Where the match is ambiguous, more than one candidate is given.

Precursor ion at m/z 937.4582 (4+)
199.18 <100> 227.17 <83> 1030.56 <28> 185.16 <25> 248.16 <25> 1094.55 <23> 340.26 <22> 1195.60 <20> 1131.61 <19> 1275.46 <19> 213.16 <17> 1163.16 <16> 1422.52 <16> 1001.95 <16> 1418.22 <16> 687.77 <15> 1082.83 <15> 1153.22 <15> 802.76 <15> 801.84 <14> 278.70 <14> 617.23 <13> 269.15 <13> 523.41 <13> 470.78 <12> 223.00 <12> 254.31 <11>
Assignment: LIIVVDDEDREDEGDFIAAAEHVTPEM(+15.99)VNFITK
Match confidence: uncertain, 60%
Close rivals: something else (uncertain, 40%)
Measured neutral mass: 3745.804 Da
Fragment ions:
185.16	internal IV-CO
199.18	a2
213.16	internal IV
227.17	b2
248.16	y2
340.26	b3
1030.56	y9-CH4SO
1094.55	y9
1195.60	y10

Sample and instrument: Species of origin: Chlorobaculum tepidum TLS. The sample: material: whole cell lysate; time: 40 hours post incubation. Protease: trypsin. Fragmentation was carried out by HCD.